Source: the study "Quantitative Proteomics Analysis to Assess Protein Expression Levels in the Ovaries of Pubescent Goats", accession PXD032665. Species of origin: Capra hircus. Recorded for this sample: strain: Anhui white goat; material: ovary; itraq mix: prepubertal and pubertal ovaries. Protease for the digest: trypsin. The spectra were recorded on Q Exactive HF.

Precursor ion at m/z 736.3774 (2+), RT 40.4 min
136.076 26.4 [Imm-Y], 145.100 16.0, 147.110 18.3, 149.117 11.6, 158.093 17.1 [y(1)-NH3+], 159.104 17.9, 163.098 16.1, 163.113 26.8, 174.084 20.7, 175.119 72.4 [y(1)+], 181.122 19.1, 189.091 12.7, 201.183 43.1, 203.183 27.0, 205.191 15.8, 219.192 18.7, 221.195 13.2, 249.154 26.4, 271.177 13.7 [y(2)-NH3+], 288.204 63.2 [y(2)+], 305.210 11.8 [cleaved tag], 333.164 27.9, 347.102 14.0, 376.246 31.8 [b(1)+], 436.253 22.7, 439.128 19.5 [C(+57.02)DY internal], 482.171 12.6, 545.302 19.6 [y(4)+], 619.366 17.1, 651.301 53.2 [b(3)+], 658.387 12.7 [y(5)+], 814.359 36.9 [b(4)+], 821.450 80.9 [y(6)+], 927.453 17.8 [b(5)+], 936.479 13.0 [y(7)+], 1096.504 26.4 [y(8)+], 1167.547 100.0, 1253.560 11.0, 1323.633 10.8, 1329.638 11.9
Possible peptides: {"(+304.21)-AC(+57.02)DYIQELR": "99%"}
PTMs: an iTRAQ 8-plex tag on the N-terminus and carbamidomethylation on C2
Calculated mass: 1470.7444 Da
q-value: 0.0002
Measured neutral mass: 1470.740 Da
Order not fixed by the main ion series: Q6-E7